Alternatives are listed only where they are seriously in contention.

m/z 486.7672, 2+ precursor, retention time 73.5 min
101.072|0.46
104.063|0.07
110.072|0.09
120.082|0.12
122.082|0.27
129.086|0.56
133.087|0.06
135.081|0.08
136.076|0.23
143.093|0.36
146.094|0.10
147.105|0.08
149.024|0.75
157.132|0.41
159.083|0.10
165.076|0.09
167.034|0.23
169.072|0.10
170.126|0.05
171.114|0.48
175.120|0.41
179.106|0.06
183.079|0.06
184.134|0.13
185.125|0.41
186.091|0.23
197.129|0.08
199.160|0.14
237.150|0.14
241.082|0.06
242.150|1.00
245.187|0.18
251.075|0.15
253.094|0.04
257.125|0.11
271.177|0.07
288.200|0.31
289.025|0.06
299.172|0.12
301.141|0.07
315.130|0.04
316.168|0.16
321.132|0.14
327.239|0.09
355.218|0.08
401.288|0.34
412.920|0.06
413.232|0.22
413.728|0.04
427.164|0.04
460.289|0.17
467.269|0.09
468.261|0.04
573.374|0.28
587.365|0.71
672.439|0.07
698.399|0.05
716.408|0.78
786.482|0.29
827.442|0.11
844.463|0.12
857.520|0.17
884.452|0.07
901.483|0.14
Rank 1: AGQEWLIR
Confidence: 99%
Precursor error: +1.0 ppm
Backbone bonds with an ion: 7 of 7
Order not fixed by the main ion series: none
Peaks accounted for: {"a2": 101.07, "y1": 175.12, "b3": 257.13, "y2-NH3": 271.18, "y2": 288.20, "internal GQE": 315.13, "y3": 401.29, "y6-H2O(2+)": 413.73, "y4": 587.37, "y5-H2O": 698.40, "y5": 716.41, "y6-NH3": 827.44, "y6": 844.46, "y7-NH3": 884.45, "y7": 901.48}

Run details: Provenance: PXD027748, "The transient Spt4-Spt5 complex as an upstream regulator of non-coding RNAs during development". Taxon: Paramecium tetraurelia. Experimental condition: material: whole-cell extract; time: beginning of sexual cycle (meiosis); medium: WGP medium, then starved; extract: anti-FLAG immunoprecipitate. Proteins were proteolysed with trypsin. The instrument was Q Exactive.